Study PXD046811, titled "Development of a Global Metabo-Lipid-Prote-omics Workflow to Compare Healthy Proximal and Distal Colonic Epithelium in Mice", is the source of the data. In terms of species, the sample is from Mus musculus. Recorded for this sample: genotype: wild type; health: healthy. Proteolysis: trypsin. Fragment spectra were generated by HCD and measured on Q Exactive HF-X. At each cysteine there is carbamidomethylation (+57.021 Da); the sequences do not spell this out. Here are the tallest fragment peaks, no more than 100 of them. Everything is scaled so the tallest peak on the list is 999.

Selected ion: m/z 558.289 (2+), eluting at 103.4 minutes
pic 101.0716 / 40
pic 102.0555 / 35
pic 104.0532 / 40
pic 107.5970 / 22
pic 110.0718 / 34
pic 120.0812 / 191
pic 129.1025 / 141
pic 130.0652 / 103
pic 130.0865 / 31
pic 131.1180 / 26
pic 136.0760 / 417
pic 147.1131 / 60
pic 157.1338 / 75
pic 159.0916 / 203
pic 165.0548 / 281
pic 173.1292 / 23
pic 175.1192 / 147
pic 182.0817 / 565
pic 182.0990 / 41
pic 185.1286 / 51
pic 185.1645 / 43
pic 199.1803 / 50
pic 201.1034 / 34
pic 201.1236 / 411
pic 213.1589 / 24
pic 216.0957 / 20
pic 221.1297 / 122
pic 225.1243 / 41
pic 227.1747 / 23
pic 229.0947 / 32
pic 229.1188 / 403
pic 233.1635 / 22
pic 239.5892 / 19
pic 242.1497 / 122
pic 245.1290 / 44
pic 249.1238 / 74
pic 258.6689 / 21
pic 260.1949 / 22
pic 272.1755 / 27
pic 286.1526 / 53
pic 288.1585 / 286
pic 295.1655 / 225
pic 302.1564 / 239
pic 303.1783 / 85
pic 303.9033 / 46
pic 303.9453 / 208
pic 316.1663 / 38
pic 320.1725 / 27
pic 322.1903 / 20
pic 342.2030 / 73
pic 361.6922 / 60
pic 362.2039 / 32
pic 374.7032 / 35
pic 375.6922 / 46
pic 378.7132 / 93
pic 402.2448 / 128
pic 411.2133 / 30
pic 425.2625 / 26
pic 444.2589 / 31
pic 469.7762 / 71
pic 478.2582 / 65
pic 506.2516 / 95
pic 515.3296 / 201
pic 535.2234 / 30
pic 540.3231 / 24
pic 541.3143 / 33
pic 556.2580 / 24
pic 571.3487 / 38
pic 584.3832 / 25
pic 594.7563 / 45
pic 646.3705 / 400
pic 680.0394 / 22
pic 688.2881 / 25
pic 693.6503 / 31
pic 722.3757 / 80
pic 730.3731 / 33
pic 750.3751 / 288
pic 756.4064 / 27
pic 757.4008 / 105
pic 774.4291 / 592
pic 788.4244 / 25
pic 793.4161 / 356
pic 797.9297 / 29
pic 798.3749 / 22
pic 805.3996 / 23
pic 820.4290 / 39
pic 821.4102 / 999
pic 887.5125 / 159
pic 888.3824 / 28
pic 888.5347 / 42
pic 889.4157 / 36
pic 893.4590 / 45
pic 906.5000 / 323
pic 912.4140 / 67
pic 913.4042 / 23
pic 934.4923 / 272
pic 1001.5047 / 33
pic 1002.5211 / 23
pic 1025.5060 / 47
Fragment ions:
182.08: y1 +Y
295.17: y2 +L
320.17: b2 +RY
506.25: b3 +W
302.16: b4²⁺ +P
750.38: b5 +F
375.69: b5²⁺
821.41: b6 +A
411.21: b6²⁺
934.49: b7 +L
478.26: a3
722.38: a5
793.42: a6
906.50: a7
316.17: internal-PFA
120.08: imm(F)
136.08: imm(Y)
159.09: imm(W)
Rank 1: RYWPFALY (0.99)
Modified residues: none
Molecular formula: C58H74N12O11
Monoisotopic mass: 1114.5600 Da
Share of listed intensity explained: 42%
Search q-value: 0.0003
Protein: Keratin-associated protein 8-1 (Krtap8-1, O08633)
Position in protein: 54-61
Species: Mus musculus
Neutral mass: 1114.563 Da
Order not shown by the fragments: R1-Y2
Further peaks fit a co-eluting peptide: DLIQMLVQR [z=2] - y1 175.12, b2 229.12, y2 303.18, b3 342.20, y3 402.24, y4 515.33, y5 646.37, y6 774.43, y7 887.51